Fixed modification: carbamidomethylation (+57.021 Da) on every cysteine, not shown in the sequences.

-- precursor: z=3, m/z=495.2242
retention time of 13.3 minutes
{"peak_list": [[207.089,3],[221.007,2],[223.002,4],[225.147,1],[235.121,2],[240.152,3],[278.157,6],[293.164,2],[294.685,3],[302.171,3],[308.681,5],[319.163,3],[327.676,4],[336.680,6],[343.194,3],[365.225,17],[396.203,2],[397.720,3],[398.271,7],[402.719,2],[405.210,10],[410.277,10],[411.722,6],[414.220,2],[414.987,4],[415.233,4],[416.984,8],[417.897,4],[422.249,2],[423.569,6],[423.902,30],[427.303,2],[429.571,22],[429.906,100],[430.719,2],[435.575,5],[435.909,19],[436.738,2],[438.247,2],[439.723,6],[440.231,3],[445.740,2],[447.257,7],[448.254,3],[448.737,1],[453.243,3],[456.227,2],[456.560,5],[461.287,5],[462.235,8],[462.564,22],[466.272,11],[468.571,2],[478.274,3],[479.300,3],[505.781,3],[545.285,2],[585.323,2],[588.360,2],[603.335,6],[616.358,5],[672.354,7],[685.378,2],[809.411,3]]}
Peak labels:
mz,ion
240.152,b4-H3PO4^2
278.157,b2
293.164,y5-H2O^2
302.171,y5^2
308.681,b5-H3PO4^2
336.680,y6-H3PO4^2
365.225,y3
405.210,y7-H3PO4^2
410.277,b3
462.564,precursor-H3PO4^3
466.272,y4
479.300,b4-H3PO4
585.323,y5-H2O
603.335,y5
616.358,b5-H3PO4
672.354,y6-H3PO4
809.411,y7-H3PO4
Call: R(+6)DK(+4)S(ph)HS(ph)HTPSR(+6)
Estimated confidence: 95%
Lower-ranked matches: -
Modified residues: a heavy SILAC label on R1, a SILAC label on K3, phosphorylation on S4, phosphorylation on S6 and a heavy SILAC label on R11
Bonds covered: 5 of 10
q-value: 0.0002
Protein: Serine/arginine repetitive matrix protein 2 (SRRM2, Q9UQ35)
Residues: 469-479
Organism: Homo sapiens
Order not shown by the fragments: R1-D2, S4-S6, P9-R11

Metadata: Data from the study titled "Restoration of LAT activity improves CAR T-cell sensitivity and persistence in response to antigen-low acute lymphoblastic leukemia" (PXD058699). The sample was obtained from Homo sapiens. The sample: strain: Jurkat (CD22BBz CAR clone) co-incubated with NALM6; material: cells; time: 15 min co-incubation; extract: phosphopeptides (TiO2 and Fe-NTA enrichment); fraction: high pH fraction 11. enzyme=trypsin. The peptide ions were fragmented by HCD; the mass spectrometer was Q Exactive HF-X.